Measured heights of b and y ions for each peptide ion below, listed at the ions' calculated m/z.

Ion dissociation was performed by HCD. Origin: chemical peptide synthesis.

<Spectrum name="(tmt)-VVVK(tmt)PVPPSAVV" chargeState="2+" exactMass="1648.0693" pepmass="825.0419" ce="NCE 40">
<mz>217.155 329.239 428.307 472.277 527.375 540.881 569.329 589.407 681.450 716.968 766.502 884.633 981.686 1080.755</mz>
<y>30 300 340 60 480 999 440 30 100 50 10 210 40 100</y>
<label>"y2" "b1" "b2" "y5" "b3" "b6++" "y6" "b7++" "b9++" "b10++" "b11++" "b4" "b5" "b6"</label>
</Spectrum>

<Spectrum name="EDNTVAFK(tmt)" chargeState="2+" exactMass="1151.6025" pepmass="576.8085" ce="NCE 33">
<mz>245.077 359.120 376.276 460.167 523.344 594.381 693.450 794.497</mz>
<y>40 60 280 30 440 999 270 70</y>
<label>"b2" "b3" "y1" "b4" "y2" "y3" "y4" "y5"</label>
</Spectrum>

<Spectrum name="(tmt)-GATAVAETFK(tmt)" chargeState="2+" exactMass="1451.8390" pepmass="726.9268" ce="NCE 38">
<mz>287.192 358.229 376.276 459.276 523.344 530.314 624.392 629.382 700.419 753.434 824.472 829.462 923.540 930.509 994.577 1077.578 1095.625 1166.662</mz>
<y>430 549 779 599 370 999 400 659 360 210 400 370 180 200 120 50 130 40</y>
<label>"b1" "b2" "y1" "b3" "y2" "b4" "y3" "b5" "b6" "y4" "y5" "b7" "y6" "b8" "y7" "b9" "y8" "y9"</label>
</Spectrum>

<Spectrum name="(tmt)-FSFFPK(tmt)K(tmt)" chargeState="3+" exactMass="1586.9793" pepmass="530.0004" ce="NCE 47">
<mz>367.270 376.276 377.239 415.797 464.271 489.331 562.865 606.381 611.339 733.534 758.407 830.586 977.655 1211.755</mz>
<y>20 999 599 390 859 160 30 90 559 50 290 230 40 10</y>
<label>"y2++" "y1" "b1" "y3++" "b2" "y4++" "y5++" "y6++" "b3" "y2" "b4" "y3" "y4" "y6"</label>
</Spectrum>

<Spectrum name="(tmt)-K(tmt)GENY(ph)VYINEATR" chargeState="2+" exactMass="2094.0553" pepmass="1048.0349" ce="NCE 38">
<mz>175.119 276.167 347.204 476.246 587.428 590.289 615.320 644.450 696.852 703.373 753.394 810.415 866.437 874.937 965.505 1208.535 1229.633 1322.578 1392.697 1505.781 1508.642</mz>
<y>839 200 639 260 999 460 460 210 749 290 130 140 440 260 160 130 170 160 200 150 420</y>
<label>"y1" "y2" "y3" "y4" "b1" "y5" "b6++" "b2" "b7++" "y6" "b8++" "b9++" "y7" "b10++" "y8" "y9" "b6" "y10" "b7" "b8" "y12"</label>
</Spectrum>

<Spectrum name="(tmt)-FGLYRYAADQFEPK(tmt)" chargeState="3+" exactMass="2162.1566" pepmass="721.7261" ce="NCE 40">
<mz>237.168 376.276 377.239 433.758 434.260 473.328 547.344 550.808 586.327 602.371 643.840 707.869 710.407 749.440 781.404 845.925 877.498 1100.609 1134.599 1171.646</mz>
<y>30 460 100 60 120 999 180 20 40 100 370 70 90 60 50 50 90 30 40 30</y>
<label>"y2++" "y1" "b1" "b5++" "b2" "y2" "b3" "b7++" "b8++" "y3" "b9++" "b10++" "b4" "y4" "b11++" "b12++" "y5" "b7" "y8" "b8"</label>
</Spectrum>

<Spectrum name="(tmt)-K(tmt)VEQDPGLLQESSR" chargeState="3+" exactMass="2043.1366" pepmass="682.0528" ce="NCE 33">
<mz>175.119 294.218 343.752 349.183 408.273 472.302 478.226 529.816 578.342 587.428 606.284 606.853 663.395 719.368 719.937 783.966 832.452 848.488 889.474 935.520 986.527 1058.625 1101.553 1229.612 1358.655 1457.723</mz>
<y>40 40 30 50 100 50 20 999 20 10 40 100 130 50 70 40 20 30 40 20 539 50 20 20 10 10</y>
<label>"y1" "b1++" "b2++" "y3" "b3++" "b4++" "y4" "b5++" "b6++" "b1" "y5" "b7++" "b8++" "y6" "b9++" "b10++" "y7" "b11++" "y8" "b13++" "y9" "b5" "y10" "y11" "y12" "y13"</label>
</Spectrum>

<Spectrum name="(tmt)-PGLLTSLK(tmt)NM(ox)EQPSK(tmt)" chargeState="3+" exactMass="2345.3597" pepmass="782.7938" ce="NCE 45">
<mz>327.223 376.276 384.244 463.308 497.328 560.361 610.413 634.921 688.419 691.942 711.460 798.492 817.462 818.461 911.576</mz>
<y>20 609 440 170 569 999 350 140 120 110 230 340 90 30 130</y>
<label>"b1" "y1" "b2" "y2" "b3" "y3" "b4" "b8++" "y4" "b9++" "b5" "b6" "y5" "y10++" "b7"</label>
</Spectrum>

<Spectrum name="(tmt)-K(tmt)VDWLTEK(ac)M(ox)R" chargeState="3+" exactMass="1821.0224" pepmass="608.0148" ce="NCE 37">
<mz>175.119 294.218 343.752 401.265 492.260 494.305 550.847 601.371 665.892 722.350 750.945 1021.514</mz>
<y>100 80 40 999 10 100 110 70 90 10 40 20</y>
<label>"y1" "b1++" "b2++" "b3++" "y3" "b4++" "b5++" "b6++" "b7++" "y5" "b8++" "y7"</label>
</Spectrum>